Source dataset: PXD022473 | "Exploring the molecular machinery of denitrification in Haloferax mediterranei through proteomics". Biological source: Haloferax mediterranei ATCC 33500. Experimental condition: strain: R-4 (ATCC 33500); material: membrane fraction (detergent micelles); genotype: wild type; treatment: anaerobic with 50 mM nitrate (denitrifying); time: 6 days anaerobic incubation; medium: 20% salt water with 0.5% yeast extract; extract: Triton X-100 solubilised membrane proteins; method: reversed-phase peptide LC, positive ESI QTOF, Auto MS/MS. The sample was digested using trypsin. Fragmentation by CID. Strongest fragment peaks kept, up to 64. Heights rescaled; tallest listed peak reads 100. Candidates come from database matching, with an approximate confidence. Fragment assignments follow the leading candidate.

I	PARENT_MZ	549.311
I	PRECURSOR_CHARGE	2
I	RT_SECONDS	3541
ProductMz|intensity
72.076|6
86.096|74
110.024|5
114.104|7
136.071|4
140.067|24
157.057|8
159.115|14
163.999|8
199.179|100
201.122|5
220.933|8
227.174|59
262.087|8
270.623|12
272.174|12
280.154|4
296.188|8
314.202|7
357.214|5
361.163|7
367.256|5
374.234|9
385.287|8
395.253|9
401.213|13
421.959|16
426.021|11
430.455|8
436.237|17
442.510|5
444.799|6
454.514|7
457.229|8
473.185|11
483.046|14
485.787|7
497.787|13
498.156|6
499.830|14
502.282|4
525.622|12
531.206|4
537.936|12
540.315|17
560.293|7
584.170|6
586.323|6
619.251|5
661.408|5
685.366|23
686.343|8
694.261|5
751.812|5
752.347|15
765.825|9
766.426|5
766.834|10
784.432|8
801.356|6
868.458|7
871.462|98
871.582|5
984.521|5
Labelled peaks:
m/z 86.096: Imm-L/I
m/z 199.179: a2
m/z 201.122: int(IS)
m/z 227.174: b2
m/z 272.174: y2
m/z 314.202: b3
m/z 357.214: int(ISVG)
m/z 401.213: y3
m/z 436.237: y8^2
m/z 540.315: precursor-H2O^2
m/z 685.366: y6
m/z 766.426: y7-H2O
m/z 784.432: y7
m/z 871.462: y8
Assignment: LISVGNLEPR
Confidence in the match: 85%
Modified residues: none; Elemental formula: C48H84N14O15; Theoretical neutral mass: 1096.6241 Da; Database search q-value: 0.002; Protein match: Glycosyl transferase (HFX_1347, I3R498); Residues: 178-187; Species: Haloferax mediterranei; Observed mass: 1096.607 Da